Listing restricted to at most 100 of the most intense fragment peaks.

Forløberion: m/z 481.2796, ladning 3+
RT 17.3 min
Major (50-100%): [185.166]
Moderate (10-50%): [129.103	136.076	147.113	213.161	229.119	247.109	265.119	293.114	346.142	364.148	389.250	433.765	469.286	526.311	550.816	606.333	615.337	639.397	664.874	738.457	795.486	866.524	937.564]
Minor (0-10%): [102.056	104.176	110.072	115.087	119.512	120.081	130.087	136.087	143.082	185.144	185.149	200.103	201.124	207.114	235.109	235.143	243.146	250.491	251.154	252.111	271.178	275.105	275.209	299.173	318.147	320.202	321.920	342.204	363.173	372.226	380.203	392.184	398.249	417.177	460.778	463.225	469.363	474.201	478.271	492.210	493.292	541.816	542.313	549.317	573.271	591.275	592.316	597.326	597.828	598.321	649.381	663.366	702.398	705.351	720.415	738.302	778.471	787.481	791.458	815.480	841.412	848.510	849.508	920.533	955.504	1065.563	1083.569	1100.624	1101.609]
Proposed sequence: IVEYAAGVLHNKK, 0.99
Chemical formula: C66H108N18O18
Mass error: +5.6 ppm
Explained intensity: 80%
Cleavages seen: 12 of 12
Source protein: Ferredoxin (SAMN02745219_02238, A0A1M6I7X9)
Measured neutral mass: 1440.817 Da
Order not shown by the fragments: none
Peak assignments: 147.113: y1 | 275.209: y2 | 389.250: y3 | 526.311: y4 | 639.397: y5 | 320.202: y5(2+) | 738.457: y6 | 795.486: y7 | 398.249: y7(2+) | 866.524: y8 | 433.765: y8(2+) | 937.564: y9 | 469.286: y9(2+) | 1100.624: y10 | 550.816: y10(2+) | 615.337: y11(2+) | 664.874: y12(2+) | 213.161: b2 | 342.204: b3 | 129.103: y1-H2O | 130.087: y1-NH3 | 372.226: y3-NH3 | 920.533: y9-NH3 | 606.333: y11-H2O(2+) | 185.166: a2 | 115.087: int. AA-CO | 143.082: int. AA | 200.103: int. AAG | 201.124: int. VE-CO | 207.114: int. YA-CO | 229.119: int. VE | 235.109: int. YA | 243.146: int. NK | 252.111: int. HN | 265.119: int. EY-CO | 275.105: int. EY-H2O | 293.114: int. EY | 299.173: int. AAGV | 380.203: int. HNK | 392.184: int. VEY | 493.292: int. LHNK | 102.056: immonium E | 110.072: immonium H | 136.076: immonium Y

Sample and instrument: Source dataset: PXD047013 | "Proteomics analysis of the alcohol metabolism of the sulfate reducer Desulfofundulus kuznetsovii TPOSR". The sample derives from Desulfofundulus sp. TPOSR. Experimental condition: strain: TPOSR (DSM 110707); genome: GCF_011393055.1; material: cells; treatment: lactate (20 mM) as electron donor; time: mid-exponential phase. Enzyme: trypsin. MS/MS on Orbitrap Exploris 480, fragmentation by HCD.